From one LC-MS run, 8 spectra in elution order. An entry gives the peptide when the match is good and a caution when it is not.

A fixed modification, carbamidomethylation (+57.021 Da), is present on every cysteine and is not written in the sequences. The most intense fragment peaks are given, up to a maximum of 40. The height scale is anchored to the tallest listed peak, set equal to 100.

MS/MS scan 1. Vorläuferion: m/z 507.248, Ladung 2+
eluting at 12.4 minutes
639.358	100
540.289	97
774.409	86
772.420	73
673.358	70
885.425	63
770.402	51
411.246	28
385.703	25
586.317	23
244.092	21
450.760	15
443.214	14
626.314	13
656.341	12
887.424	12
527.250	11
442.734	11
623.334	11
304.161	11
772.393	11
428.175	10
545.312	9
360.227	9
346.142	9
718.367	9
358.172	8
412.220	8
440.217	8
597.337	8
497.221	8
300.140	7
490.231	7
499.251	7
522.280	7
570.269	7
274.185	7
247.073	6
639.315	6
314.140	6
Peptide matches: {"GADMVEHVR": "98%"}
Explained intensity: 48% | Measured neutral mass: 1012.481 Da | Residues whose order the peaks leave open: G1-A2, V8-R9
Peak labels: 274.19 = y2+, 411.25 = y3+, 540.29 = y4+, 639.36 = y5+, 770.40 = y6+, 385.70 = y6++, 885.43 = y7+, 443.21 = y7++, 244.09 = b3+, 522.28 = y4-H2O+, 247.07 = internal DM, 346.14 = internal DMV, 497.22 = internal MVEH

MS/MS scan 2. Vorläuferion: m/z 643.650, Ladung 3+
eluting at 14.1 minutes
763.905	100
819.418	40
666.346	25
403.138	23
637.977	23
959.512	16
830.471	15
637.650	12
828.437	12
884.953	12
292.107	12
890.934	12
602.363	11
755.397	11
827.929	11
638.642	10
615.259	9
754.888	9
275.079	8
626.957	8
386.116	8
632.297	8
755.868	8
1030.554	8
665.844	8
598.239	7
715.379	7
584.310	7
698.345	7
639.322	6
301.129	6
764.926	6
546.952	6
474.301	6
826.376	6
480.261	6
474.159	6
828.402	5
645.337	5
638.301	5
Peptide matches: none found
Measured neutral mass: 1927.928 Da

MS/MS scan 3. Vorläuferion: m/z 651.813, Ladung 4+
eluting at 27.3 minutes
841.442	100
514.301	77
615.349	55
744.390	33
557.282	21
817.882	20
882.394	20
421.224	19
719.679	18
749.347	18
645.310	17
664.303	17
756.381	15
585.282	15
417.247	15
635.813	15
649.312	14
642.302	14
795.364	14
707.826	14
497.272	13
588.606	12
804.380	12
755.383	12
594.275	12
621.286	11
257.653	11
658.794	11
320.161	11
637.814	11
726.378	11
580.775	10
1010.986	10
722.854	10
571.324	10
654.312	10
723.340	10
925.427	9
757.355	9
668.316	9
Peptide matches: {"GYVQHGIYQNYAEHEPETAIER": "90%"}
Explained intensity: 18% | Protein match: Dynactin subunit 2 (EDS130_LOCUS21149, A0A814QPH3) | Measured neutral mass: 2603.223 Da | Residues whose order the peaks leave open: G1-V3, Y8-N10, Y11-A19, I20-R22
Peak labels: 417.25 = y3+, 925.43 = y15++, 719.68 = y18+++, 320.16 = b3+, 585.28 = b5+, 642.30 = b6+, 755.38 = b7+, 580.78 = b10++, 571.32 = y5-H2O+, 557.28 = a5+

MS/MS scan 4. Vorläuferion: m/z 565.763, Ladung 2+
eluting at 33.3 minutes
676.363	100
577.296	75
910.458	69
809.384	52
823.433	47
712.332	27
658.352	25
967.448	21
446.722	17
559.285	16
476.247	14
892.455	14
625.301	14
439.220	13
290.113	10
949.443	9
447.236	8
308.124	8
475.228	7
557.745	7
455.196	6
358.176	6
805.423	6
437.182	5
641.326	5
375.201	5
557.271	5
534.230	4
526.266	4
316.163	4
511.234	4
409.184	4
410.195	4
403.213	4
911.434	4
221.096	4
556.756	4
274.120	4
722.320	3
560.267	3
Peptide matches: unassigned
Measured neutral mass: 1129.511 Da
Seems to contain ions of: GYSFVTTAER, charge 2, m/z 565.78; its peaks: 308.12 = b3+, 375.20 = y3+, 455.20 = b4+, 476.25 = y4+, 577.30 = y5+, 676.36 = y6+, 823.43 = y7+, 910.46 = y8+

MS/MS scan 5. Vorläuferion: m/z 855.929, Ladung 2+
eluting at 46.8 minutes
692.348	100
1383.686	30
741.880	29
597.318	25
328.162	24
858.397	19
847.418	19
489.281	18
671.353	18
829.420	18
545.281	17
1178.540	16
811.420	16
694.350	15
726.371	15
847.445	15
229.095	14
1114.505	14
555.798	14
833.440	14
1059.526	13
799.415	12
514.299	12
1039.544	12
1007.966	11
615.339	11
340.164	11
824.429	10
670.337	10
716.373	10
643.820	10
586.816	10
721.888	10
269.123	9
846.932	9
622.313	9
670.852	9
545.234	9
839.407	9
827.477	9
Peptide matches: unknown
Measured neutral mass: 1709.843 Da

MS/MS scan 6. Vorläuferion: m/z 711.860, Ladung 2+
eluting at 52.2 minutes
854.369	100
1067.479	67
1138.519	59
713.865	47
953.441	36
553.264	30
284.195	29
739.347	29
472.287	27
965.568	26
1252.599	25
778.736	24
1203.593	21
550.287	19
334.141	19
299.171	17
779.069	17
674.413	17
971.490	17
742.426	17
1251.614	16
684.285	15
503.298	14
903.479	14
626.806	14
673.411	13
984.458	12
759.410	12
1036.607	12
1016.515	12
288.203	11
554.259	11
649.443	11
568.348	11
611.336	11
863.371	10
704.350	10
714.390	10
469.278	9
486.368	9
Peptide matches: none found
Measured neutral mass: 1421.705 Da

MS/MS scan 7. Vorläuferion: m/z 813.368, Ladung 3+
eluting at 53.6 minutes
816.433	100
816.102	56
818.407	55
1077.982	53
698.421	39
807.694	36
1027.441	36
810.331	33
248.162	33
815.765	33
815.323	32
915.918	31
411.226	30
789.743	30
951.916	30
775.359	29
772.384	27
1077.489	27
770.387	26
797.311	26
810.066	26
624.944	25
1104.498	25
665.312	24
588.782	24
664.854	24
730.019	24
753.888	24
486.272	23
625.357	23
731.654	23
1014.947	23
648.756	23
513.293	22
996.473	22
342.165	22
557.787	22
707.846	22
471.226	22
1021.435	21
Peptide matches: no peptide assigned
Measured neutral mass: 2437.082 Da

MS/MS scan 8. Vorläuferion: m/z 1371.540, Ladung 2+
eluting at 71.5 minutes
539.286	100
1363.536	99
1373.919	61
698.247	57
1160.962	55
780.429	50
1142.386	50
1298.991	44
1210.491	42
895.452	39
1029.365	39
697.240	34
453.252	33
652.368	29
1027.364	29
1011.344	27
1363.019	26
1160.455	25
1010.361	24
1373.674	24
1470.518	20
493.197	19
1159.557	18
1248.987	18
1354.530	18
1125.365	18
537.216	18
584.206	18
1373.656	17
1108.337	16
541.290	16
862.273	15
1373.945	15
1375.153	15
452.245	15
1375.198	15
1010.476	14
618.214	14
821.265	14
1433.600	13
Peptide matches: no reliable match
Measured neutral mass: 2741.065 Da

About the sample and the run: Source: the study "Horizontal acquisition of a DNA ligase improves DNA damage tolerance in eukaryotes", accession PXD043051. Organism: Adineta vaga. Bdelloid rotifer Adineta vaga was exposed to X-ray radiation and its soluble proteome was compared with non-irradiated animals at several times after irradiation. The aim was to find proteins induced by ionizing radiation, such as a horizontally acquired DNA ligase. Protein cleavage by trypsin. Instrument | timsTOF Pro.